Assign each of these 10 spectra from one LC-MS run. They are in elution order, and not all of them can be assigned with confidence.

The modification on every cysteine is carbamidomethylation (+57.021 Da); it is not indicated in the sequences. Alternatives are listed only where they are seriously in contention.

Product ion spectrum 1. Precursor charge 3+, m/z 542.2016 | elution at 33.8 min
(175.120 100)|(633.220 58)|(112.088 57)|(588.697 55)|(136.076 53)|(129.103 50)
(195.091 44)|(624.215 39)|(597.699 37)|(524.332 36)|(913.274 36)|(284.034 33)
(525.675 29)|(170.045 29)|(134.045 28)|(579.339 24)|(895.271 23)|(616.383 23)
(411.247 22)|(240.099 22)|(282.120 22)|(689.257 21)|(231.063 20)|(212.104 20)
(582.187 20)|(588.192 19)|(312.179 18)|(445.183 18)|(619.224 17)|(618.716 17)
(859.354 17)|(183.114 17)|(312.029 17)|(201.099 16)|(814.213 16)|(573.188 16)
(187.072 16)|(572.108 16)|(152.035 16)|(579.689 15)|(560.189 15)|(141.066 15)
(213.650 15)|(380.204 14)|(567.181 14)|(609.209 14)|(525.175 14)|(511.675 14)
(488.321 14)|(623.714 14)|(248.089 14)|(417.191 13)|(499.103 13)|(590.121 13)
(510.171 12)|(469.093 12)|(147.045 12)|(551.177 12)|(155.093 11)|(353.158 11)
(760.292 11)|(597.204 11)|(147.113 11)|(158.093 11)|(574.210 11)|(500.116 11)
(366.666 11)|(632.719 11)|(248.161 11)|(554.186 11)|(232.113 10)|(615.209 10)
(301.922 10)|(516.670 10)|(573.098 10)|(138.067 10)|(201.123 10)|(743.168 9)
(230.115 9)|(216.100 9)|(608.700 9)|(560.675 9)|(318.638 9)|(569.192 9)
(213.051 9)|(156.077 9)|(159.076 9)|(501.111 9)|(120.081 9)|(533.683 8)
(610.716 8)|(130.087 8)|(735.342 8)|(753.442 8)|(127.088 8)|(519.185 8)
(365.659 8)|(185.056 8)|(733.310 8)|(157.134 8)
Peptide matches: no peptide assigned

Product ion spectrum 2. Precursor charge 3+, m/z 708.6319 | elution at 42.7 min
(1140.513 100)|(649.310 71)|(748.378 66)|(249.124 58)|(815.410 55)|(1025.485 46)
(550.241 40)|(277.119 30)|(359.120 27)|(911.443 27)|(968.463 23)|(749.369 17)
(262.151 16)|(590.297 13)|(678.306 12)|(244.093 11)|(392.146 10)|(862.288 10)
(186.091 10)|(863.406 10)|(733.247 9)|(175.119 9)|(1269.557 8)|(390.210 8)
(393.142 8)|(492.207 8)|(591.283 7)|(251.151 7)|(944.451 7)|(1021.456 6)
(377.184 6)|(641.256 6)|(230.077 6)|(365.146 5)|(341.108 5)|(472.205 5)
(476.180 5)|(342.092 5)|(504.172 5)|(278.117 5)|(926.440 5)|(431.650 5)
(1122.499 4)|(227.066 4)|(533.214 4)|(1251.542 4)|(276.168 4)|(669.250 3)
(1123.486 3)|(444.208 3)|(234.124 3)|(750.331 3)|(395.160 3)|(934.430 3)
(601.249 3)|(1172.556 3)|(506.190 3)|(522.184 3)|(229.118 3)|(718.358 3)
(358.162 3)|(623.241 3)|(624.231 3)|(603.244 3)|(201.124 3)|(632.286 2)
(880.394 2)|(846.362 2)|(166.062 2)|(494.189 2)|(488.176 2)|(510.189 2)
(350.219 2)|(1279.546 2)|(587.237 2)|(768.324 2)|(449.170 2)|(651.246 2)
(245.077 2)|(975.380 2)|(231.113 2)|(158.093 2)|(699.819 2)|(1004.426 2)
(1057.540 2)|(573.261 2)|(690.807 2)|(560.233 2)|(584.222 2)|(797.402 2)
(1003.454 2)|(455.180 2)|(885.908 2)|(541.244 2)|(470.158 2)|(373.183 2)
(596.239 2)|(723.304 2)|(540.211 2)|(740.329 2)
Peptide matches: {"IHVSDQELQSANASVDDSR plus an iron(III) ion in place of three protons (+52.911 Da), site not determined": 0.40}
Marked peaks:
y1-NH3: 158.093
y1: 175.119
b2: 251.151
y2: 262.151
b3: 350.219
y3: 377.184
b7++: 431.650
y4: 492.207
y5-H2O: 573.261
y5: 591.283
y6: 678.306
b6: 733.247
y8-NH3: 846.362
b7: 862.288
y9: 934.430
b8: 975.380
y10-H2O: 1003.454
y10-NH3: 1004.426
y10: 1021.456

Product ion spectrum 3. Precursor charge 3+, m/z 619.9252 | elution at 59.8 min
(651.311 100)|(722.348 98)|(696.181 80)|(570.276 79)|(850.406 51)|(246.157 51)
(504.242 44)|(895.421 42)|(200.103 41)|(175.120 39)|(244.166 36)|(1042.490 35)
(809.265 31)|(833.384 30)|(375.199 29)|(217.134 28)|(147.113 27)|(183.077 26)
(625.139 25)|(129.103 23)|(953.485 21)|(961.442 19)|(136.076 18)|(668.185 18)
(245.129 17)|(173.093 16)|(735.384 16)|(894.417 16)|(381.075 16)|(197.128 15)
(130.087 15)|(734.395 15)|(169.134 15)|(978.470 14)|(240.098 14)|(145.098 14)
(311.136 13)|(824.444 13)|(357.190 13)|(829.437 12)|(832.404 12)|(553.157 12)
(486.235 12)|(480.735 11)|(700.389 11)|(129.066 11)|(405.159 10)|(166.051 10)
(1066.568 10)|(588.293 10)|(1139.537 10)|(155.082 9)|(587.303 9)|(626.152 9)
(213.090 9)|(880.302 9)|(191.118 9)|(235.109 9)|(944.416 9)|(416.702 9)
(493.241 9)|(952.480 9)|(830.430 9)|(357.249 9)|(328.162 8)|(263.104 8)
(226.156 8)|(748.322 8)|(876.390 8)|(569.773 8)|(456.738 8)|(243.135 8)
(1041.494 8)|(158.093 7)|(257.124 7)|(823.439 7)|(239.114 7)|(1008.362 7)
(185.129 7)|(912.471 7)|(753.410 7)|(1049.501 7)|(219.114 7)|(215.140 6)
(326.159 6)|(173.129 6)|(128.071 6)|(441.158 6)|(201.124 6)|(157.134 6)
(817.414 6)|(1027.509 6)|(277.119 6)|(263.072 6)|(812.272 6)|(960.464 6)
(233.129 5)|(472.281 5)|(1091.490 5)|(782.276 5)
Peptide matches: {"AQQEDALAQQAFEEAR with an iron(III) ion in place of three protons (+52.911 Da); the site is not settled": 0.90}
Marked peaks:
int AL-CO: 157.134
y1-NH3: 158.093
y1: 175.120
b2-NH3: 183.077
int AL: 185.129
int AF-CO: 191.118
b2: 200.103
int AF: 219.114
y2: 246.157
int QQ: 257.124
int FE: 277.119
b3-NH3: 311.136
y5++: 326.159
b3: 328.162
y3-H2O: 357.190
y3: 375.199
y7-H2O++: 416.702
y8-H2O++: 480.735
y4-H2O: 486.235
y4: 504.242
b5: 625.139
y5: 651.311
a6: 668.185
b6: 696.181
y6: 722.348
b7: 809.265
y7-H2O: 832.404
y7-NH3: 833.384
y7: 850.406
b8: 880.302
y8-H2O: 960.464
y8-NH3: 961.442
y8: 978.470
b9: 1008.362
y9: 1049.501

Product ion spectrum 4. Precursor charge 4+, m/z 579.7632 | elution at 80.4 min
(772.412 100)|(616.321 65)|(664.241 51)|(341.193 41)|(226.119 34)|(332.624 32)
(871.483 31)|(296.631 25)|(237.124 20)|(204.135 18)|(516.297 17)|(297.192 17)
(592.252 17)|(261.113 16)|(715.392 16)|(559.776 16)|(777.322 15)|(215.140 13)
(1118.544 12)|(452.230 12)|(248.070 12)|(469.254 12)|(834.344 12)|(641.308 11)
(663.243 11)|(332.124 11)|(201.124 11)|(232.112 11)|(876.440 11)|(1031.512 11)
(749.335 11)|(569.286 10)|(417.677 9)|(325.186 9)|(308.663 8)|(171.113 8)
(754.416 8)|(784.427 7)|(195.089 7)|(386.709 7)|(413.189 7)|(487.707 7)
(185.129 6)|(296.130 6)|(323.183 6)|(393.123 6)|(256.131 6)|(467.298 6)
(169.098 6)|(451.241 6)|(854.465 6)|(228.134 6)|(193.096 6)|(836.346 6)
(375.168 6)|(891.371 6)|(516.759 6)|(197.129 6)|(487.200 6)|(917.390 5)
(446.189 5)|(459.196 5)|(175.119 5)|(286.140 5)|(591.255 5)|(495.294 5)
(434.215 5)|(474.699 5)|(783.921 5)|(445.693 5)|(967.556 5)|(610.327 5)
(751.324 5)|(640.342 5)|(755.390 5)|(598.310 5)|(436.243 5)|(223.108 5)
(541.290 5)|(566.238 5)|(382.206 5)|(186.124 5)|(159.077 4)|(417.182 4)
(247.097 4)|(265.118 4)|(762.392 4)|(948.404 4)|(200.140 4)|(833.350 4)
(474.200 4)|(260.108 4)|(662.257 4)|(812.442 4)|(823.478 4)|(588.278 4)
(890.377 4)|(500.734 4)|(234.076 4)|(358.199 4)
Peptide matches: {"GPAVGIDLGTTYSCVGVFQHGK + an iron(III) ion in place of three protons (+52.911 Da) (site open)": 0.90}
Marked peaks:
int GT: 159.077
int PA: 169.098
int AV: 171.113
y2-H2O: 186.124
int HG: 195.089
y2: 204.135
b3: 226.119
int AVG: 228.134
int CV-CO: 232.112
int TY-CO: 237.124
int SC: 248.070
int CV: 260.108
int TY: 265.118
a4: 297.192
y5++: 308.663
y3-H2O: 323.183
b4: 325.186
y3: 341.193
y6++: 358.199
b5: 382.206
y7++: 386.709
y8++: 436.243
y4-H2O: 451.241
y4-NH3: 452.230
a6: 467.298
y4: 469.254
b6: 495.294
y10++: 559.776
y5: 616.321
y11++: 641.308
y6: 715.392
y7-NH3: 755.390
y7: 772.412
y8: 871.483
y9: 1031.512
y10: 1118.544

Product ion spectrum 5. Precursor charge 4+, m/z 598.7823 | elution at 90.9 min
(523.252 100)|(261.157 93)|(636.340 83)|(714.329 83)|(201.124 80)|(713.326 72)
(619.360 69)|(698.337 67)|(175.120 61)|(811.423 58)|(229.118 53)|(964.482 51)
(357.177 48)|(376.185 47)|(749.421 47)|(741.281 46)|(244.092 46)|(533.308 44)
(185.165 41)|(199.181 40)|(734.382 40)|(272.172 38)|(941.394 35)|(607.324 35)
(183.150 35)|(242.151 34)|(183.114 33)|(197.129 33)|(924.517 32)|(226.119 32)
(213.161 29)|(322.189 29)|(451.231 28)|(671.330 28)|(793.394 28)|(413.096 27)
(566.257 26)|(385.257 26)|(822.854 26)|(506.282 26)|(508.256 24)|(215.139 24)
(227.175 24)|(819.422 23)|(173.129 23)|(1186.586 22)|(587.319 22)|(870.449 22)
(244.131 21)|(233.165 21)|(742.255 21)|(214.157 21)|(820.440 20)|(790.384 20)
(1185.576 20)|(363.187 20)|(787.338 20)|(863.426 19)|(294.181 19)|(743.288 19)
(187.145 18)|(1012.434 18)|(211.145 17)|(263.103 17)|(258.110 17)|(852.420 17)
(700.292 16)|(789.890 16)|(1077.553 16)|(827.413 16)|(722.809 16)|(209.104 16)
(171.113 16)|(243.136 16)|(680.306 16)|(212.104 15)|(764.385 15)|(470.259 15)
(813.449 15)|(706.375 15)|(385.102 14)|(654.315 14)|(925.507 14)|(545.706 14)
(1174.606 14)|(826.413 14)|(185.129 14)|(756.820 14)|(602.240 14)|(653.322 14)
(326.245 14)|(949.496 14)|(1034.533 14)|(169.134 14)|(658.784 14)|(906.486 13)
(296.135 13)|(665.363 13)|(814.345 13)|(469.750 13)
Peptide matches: {"IDQLEGDHQLIQEALIFDNK plus an iron(III) ion in place of three protons (+52.911 Da), site not determined": 0.90}
Marked peaks:
a2: 201.124
b2: 229.118
y2-NH3: 244.131
y2: 261.157
b3: 357.177
y3: 376.185
b4: 470.259
y4: 523.252
y10-NH3++: 587.319
y5: 636.340
y6: 749.421
y7: 820.440
y8: 949.496
y9: 1077.553

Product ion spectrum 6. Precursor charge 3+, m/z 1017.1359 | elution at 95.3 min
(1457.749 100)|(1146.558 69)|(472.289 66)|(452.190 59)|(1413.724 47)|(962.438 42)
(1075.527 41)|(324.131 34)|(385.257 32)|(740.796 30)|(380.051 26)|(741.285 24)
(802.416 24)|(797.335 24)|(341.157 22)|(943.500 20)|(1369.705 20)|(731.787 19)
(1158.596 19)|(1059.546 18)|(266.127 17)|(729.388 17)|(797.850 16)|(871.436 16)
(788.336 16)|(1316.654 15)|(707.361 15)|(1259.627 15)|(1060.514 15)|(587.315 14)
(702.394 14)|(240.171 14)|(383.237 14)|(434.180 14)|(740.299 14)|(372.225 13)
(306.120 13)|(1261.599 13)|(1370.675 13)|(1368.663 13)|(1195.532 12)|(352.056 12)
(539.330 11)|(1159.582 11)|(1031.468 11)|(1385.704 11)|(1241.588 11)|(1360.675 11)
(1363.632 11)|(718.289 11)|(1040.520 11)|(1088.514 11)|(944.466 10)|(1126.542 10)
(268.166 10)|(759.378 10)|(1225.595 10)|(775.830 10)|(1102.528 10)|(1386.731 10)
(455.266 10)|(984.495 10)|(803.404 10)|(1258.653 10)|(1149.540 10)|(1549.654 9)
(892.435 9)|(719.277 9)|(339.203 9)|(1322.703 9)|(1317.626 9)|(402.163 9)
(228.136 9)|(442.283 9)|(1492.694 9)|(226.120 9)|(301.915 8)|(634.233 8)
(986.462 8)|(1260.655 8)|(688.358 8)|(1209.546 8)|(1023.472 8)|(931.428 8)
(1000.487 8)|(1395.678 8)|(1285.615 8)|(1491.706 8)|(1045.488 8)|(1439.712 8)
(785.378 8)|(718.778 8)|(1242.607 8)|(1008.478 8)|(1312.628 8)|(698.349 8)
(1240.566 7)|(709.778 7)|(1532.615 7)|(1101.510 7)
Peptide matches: {"ADHQPLTEASYVNLPTIALCNTDSPLR, carrying an iron(III) ion in place of three protons (+52.911 Da) at an undetermined site": 0.90}
Marked peaks:
int QP: 226.120
y4-NH3++: 228.136
int HQ: 266.127
b3-H2O: 306.120
b3: 324.131
int QPL: 339.203
y3: 385.257
b4-H2O: 434.180
b4: 452.190
y4-NH3: 455.266
y4: 472.289
y5: 587.315
y6: 688.358
y13++: 729.388
b13-NH3++: 731.787
b13++: 740.299
y7-NH3: 785.378
y7: 802.416
y8: 962.438
y9: 1075.527
y10: 1146.558
y11-NH3: 1242.607
y11: 1259.627
y12: 1360.675
y24++: 1363.632
y13-H2O: 1439.712
y13: 1457.749

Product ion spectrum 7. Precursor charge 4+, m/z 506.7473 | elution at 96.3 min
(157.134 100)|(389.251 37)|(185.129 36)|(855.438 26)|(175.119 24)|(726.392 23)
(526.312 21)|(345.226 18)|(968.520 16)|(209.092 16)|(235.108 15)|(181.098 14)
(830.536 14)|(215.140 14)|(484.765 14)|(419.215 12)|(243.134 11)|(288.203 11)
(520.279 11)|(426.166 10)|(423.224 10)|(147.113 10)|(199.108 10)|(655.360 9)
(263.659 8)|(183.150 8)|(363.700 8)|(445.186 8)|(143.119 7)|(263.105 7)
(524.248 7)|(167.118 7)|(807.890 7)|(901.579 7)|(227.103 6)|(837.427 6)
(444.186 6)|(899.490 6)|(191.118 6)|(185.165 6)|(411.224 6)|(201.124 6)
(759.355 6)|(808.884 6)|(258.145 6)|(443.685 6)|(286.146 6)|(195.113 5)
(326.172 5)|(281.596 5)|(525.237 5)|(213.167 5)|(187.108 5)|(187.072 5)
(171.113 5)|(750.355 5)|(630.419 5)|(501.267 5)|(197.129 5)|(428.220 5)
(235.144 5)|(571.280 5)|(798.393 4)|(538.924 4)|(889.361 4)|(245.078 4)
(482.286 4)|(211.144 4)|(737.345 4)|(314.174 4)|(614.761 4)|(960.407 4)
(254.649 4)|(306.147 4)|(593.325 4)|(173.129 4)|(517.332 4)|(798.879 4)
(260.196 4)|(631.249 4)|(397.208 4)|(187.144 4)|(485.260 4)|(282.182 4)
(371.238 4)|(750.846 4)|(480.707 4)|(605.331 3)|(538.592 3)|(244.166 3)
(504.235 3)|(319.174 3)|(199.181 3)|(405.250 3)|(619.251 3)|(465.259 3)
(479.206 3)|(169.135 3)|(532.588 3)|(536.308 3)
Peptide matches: {"AIEPPPLDAVIEAEHTLR with an iron(III) ion in place of three protons (+52.911 Da); the site is not settled": 0.90}
Marked peaks:
int AV-CO: 143.119
a2: 157.134
b2-H2O: 167.118
int AV: 171.113
y1: 175.119
int PL-CO: 183.150
b2: 185.129
int TL-CO: 187.144
int PP: 195.113
int TL-H2O: 197.129
int EP-CO: 199.108
int EP-H2O: 209.092
int PL: 211.144
int TL: 215.140
int EP: 227.103
int IE: 243.134
y4-H2O++: 254.649
y4++: 263.659
y2: 288.203
b3: 314.174
y5-H2O++: 319.174
y6++: 363.700
y3-H2O: 371.238
y3: 389.251
int PPPL: 405.250
b4: 411.224
y7-H2O++: 419.215
y7++: 428.220
y8++: 484.765
y4: 526.312
y14+++: 538.592
y14+++ M+1: 538.924
b6: 605.331
y5: 655.360
y6: 726.392
y14-NH3++: 798.879
y7-H2O: 837.427
y7: 855.438
y8: 968.520

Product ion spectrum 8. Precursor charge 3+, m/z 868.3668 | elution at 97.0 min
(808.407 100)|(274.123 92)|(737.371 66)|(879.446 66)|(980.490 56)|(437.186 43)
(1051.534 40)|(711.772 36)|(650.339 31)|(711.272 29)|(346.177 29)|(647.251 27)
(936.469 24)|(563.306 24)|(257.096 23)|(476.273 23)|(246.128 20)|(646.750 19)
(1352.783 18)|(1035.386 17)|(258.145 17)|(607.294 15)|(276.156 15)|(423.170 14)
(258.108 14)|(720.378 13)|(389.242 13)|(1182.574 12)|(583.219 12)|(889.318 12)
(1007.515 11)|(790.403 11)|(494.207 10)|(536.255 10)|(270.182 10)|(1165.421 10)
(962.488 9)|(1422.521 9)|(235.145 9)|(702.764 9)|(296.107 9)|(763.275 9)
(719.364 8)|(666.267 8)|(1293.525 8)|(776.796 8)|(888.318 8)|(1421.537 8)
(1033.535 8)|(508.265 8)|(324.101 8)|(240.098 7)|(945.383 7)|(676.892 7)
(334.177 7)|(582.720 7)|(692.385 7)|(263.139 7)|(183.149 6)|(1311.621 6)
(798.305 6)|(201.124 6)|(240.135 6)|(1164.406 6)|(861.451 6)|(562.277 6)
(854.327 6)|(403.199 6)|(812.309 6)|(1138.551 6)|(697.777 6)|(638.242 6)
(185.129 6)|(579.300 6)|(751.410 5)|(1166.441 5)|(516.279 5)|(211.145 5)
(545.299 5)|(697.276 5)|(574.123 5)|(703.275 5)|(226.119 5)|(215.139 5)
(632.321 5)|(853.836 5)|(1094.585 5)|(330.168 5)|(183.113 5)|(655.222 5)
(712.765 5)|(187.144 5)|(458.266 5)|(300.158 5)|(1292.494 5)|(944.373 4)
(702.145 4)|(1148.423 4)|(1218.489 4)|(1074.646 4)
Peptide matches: {"LCYVALDFEQEMATAASSSSLEK + an iron(III) ion in place of three protons (+52.911 Da) (site open)": 0.90}
Marked peaks:
int SL-H2O: 183.113
int AL: 185.129
int SL: 201.124
int YV-CO: 235.145
int EQ-H2O: 240.098
a2: 246.128
int EQ: 258.108
y2-H2O: 258.145
int YV: 263.139
b2: 274.123
y2: 276.156
int CY-CO: 296.107
int CY: 324.101
int SLE: 330.168
int YVA: 334.177
y3: 389.242
int CYV: 423.170
b3: 437.186
y4-H2O: 458.266
y4: 476.273
int CYVA: 494.207
a4: 508.265
b4: 536.255
y5-H2O: 545.299
y5: 563.306
a5: 579.300
b5: 607.294
y6-H2O: 632.321
y6: 650.339
a6: 692.385
y7-H2O: 719.364
b6: 720.378
y7: 737.371
y8-H2O: 790.403
y8: 808.407
y9: 879.446
b7: 888.318
y10-H2O: 962.488
y10: 980.490
b8: 1035.386
y11: 1051.534
y12: 1182.574
b10: 1292.494
y13: 1311.621
b11: 1421.537

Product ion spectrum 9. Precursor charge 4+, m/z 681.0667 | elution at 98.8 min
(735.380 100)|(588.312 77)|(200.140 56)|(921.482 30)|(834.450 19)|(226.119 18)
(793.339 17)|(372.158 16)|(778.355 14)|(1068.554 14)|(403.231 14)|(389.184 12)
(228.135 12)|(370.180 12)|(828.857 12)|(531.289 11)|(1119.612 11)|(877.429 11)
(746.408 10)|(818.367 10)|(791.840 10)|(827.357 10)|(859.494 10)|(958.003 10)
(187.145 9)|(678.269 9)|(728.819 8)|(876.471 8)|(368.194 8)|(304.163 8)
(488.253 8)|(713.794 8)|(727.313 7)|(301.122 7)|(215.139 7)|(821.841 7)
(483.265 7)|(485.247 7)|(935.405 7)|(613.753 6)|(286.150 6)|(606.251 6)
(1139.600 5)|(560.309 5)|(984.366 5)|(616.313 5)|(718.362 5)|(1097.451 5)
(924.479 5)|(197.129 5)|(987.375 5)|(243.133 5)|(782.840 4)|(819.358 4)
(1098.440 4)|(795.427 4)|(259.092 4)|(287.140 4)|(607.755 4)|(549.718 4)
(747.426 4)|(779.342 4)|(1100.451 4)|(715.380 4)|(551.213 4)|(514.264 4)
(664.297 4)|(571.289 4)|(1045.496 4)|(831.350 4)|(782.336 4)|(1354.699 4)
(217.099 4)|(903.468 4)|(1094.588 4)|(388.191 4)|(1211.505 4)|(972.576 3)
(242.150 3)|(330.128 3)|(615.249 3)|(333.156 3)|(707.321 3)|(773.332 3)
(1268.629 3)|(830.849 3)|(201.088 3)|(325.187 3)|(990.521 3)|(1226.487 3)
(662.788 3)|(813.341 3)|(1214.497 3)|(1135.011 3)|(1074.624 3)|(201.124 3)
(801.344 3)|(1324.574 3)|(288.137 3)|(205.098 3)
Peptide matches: {"NLPQYVSNELLEEAFSVFGQVER with an iron(III) ion in place of three protons (+52.911 Da); the site is not settled": 0.90}
Marked peaks:
a2: 200.140
int EA: 201.088
int FG: 205.098
int LE-CO: 215.139
int PQ: 226.119
b2: 228.135
int LE: 243.133
int EE: 259.092
y2-H2O: 286.150
y2: 304.163
b3: 325.187
int EEA: 330.128
int FGQ: 333.156
y6++: 368.194
int PQY: 389.184
y3: 403.231
int PQYV: 488.253
y4-NH3: 514.264
y4: 531.289
y5-NH3: 571.289
y5: 588.312
b5: 616.313
b6: 715.380
y6-NH3: 718.362
y6: 735.380
y7: 834.450
y8-H2O: 903.468
y8: 921.482
y9: 1068.554
y19++: 1135.011
y10: 1139.600
b10: 1211.505
y11: 1268.629
b11: 1324.574

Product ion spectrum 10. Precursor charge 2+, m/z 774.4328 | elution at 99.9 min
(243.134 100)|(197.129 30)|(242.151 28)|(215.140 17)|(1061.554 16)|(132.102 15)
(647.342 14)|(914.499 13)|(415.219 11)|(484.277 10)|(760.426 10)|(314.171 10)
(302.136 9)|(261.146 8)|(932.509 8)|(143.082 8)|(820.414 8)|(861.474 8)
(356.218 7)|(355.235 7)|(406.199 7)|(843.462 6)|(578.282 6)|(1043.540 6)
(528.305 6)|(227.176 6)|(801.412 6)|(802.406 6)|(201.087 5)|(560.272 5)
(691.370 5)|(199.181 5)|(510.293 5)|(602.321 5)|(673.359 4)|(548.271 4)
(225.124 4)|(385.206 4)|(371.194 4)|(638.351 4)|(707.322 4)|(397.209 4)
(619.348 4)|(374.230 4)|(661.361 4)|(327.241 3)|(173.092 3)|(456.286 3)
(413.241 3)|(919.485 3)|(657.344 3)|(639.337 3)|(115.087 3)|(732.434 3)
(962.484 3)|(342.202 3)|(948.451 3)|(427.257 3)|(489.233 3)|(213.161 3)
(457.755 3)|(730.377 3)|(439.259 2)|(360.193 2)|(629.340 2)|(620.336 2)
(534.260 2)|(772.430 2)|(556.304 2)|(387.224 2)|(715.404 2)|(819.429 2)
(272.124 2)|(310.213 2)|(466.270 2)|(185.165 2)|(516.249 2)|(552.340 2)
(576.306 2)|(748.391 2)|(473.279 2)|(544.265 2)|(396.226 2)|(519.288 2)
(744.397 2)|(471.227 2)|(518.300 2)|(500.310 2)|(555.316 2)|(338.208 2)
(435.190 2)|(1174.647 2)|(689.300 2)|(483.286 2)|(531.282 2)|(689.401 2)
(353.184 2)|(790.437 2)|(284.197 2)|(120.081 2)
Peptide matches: {"TLYQLQ[Deamidated]AERIRR": 0.30, "TLYQ[Deamidated]LQAERIRR": 0.05}
The peaks do not settle the modification site.
Marked peaks under the best match:
b2-H2O: 197.129
b2: 215.140
b3-H2O: 360.193
b4-NH3: 489.233
b5-NH3: 602.321
b5: 619.348
y11-NH3++: 715.404
b6-H2O: 730.377
b6: 748.391
b7-H2O: 801.412
b7-NH3: 802.406
b7: 819.429

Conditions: This one is from Homo sapiens. Sample conditions: time: 7 h; method: label-free. Proteolysis was carried out with trypsin. Acquired with HCD fragmentation.